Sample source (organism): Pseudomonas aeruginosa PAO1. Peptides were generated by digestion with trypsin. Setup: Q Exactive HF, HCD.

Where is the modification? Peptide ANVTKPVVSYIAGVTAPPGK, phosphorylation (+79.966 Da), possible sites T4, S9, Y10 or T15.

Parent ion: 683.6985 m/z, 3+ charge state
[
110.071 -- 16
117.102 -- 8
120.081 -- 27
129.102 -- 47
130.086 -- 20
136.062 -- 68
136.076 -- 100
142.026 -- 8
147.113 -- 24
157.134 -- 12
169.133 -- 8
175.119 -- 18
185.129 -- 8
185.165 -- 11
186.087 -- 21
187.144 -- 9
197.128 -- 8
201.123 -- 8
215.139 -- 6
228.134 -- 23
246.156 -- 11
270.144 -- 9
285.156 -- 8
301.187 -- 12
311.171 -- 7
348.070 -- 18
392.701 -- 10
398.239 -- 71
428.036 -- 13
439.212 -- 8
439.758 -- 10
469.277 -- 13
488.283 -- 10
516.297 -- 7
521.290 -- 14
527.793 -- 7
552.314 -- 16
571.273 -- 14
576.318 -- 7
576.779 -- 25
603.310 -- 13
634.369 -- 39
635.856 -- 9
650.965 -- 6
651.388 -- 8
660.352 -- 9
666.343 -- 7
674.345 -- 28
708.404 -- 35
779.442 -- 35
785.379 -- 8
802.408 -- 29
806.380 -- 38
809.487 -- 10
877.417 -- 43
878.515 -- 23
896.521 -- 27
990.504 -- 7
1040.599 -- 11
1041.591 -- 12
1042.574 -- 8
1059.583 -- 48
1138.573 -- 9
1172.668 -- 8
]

The site that agrees with y8 at 806.380, y9 at 877.417 and b10 at 1059.583 is T15 and not Y10. The evidence from y8 at 806.380, y9 at 877.417 and b10 at 1059.583 fits T15 and not S9. T15 fits y8 at 806.380, y9 at 877.417 and b10 at 1059.583; the alternative, T4, fails to. Answer: T15 (ANVTKPVVSYIAGVT(ph)APPGK).

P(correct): 99%
Assigned peaks: [(147.11, "y1 +K"), (301.19, "y3 +PG"), (398.24, "y4 +P"), (469.28, "y5 +A"), (806.38, "y8 +GVT(ph)"), (877.42, "y9 +A"), (439.21, "y9^2"), (990.50, "y10 +I"), (186.09, "b2 +AN"), (285.16, "b3 +V"), (809.49, "b8"), (896.52, "b9 +S"), (1059.58, "b10 +Y"), (1172.67, "b11 +I"), (129.10, "y1-H2O"), (130.09, "y1-NH3"), (552.31, "y6-H3PO4"), (651.39, "y7-H3PO4"), (708.40, "y8-H3PO4"), (779.44, "y9-H3PO4"), (878.52, "b9-H2O"), (439.76, "b9-H2O^2"), (521.29, "b10-H2O^2"), (157.13, "int(IA-CO)"), (169.13, "int(PV-CO)"), (185.13, "int(IA)"), (197.13, "int(PV)"), (201.12, "int(VT)"), (228.13, "int(AGV)"), (136.08, "imm. Y")]